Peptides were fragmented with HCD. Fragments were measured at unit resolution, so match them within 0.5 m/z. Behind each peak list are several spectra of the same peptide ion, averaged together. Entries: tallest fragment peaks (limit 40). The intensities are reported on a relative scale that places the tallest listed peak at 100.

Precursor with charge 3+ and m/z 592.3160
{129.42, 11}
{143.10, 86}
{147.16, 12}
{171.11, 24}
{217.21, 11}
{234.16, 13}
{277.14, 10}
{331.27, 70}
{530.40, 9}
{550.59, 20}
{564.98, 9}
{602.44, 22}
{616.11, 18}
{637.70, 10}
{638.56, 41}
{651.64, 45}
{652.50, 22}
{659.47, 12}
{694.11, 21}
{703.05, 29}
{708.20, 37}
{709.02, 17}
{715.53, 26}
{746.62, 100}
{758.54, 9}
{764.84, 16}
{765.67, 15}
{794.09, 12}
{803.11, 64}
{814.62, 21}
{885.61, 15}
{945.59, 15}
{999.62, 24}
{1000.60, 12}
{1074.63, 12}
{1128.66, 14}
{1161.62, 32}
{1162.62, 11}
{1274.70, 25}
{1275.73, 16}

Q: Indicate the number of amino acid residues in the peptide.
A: 16 residues in total.

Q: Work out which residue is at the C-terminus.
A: Lysine, written K.

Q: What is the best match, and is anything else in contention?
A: GILSEFENAVLRDPSK
Posterior probability: 99%

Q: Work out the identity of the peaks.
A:
* 143.10 = a2
* 147.16 = y1
* 171.11 = b2
* 217.21 = y2-17
* 234.16 = y2
* 331.27 = y3
* 564.98 = y10^2
* 602.44 = y5
* 638.56 = y11^2
* 694.11 = y12-18^2
* 703.05 = y12^2
* 715.53 = y6
* 746.62 = y13^2
* 758.54 = b7-18
* 794.09 = y14-18^2
* 803.11 = y14^2
* 814.62 = y7
* 885.61 = y8
* 999.62 = y9
* 1000.60 = y9 iso1
* 1128.66 = y10

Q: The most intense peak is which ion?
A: That's y13^2 at m/z 746.62, in other words the last 13 residues (SEFENAVLRDPSK), charge 2+.

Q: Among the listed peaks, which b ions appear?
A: b2.

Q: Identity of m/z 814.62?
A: m/z 814.62 = y7; the last 7 residues (VLRDPSK), charge 1+.